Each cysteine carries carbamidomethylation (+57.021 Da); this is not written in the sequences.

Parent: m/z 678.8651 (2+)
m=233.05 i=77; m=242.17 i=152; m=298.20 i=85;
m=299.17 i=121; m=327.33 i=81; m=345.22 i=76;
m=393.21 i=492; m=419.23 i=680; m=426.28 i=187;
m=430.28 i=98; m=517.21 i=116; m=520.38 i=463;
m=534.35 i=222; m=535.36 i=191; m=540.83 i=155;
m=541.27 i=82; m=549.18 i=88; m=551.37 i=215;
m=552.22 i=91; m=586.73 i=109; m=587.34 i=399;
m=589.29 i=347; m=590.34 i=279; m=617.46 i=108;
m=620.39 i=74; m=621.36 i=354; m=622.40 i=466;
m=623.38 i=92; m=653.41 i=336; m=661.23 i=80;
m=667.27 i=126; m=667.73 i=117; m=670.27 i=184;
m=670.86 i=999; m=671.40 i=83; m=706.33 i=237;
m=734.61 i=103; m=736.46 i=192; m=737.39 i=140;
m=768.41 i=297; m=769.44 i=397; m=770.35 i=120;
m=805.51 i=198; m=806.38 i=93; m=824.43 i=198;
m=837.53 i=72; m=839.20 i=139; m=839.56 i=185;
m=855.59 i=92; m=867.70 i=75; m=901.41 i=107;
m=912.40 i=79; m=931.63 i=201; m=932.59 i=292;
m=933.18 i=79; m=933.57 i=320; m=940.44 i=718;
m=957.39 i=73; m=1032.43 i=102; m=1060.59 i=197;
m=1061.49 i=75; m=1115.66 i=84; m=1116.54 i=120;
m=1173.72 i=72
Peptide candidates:
1. AIIQYFSPYVR (prob. 0.99)
Mods: none
Theoretical neutral mass: 1355.7238 Da
Mass error: -6.0 ppm
Matched intensity: 22%
Protein: PCI domain-containing protein (AB1Y20_013874, A0AB34IEU7)
Protein positions: 319-329
Protein's organism: Prymnesium parvum
Measured neutral mass: 1355.716 Da
Labelled peaks:
298.20,b3
419.23,y3-18
426.28,b4
534.35,y4
586.73,y9(2+)
589.29,b5
621.36,y5
736.46,b6
768.41,y6
805.51,b7-18
931.63,y7

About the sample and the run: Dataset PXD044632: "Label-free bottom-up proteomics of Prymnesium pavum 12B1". The biological material was derived from Prymnesium parvum. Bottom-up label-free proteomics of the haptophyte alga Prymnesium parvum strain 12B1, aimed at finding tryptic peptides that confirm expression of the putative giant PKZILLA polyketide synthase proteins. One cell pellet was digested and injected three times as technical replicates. Conditions of this sample: strain: 12B1; material: lyophilized cell pellet; extract: tryptic peptides (urea/SDS lysate). Proteolysis: trypsin. Spectra were recorded on Orbitrap Fusion using CID fragmentation. Fragment m/z values are accurate only to about 0.5.